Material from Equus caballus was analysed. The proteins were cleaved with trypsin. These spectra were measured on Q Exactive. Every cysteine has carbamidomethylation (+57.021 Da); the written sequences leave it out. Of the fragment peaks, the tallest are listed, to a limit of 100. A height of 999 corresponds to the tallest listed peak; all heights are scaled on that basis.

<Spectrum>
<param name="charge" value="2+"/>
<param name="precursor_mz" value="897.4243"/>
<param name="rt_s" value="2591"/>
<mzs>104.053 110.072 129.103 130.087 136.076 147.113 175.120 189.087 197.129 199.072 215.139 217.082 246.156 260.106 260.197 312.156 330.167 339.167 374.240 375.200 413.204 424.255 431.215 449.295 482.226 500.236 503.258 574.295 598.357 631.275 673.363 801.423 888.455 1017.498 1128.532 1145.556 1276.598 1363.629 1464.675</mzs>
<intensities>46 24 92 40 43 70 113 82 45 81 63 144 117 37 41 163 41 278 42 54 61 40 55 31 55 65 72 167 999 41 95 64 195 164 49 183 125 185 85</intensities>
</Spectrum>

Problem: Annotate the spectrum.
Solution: 175.12 y1 | 246.16 y2 | 375.20 y3 | 503.26 y4 | 574.30 y5 | 673.36 y6 | 801.42 y7 | 888.46 y8 | 1017.50 y9 | 1145.56 y10 | 1276.60 y11 | 1363.63 y12 | 1464.68 y13 | 217.08 b2 | 330.17 b3 | 431.22 b4 | 1128.53 y10-17 | 199.07 b2-18 | 312.16 b3-18 | 413.20 b4-18 | 500.24 b5-18 | 631.28 b6-18 | 189.09 a2 | 197.13 int(TL-18) | 215.14 int(TL) | 260.11 int(MQ) | 104.05 imm M

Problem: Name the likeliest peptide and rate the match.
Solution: DTLTSMQESQVAQQ[+0.9840]AR (confidence 95%); else DTLTSMQESQVAQ[+0.9840]QAR (confidence 5%)

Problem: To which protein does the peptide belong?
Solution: Apolipoprotein C-III (APOC3, P0DN28), residues 43 to 58.

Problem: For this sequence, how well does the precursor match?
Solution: With a calculated m/z of 897.4203, the error comes to +4.4 ppm.

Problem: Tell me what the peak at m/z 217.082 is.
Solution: Peak at m/z 217.082, assigned b2: the first 2 residues (DT), charge 1+.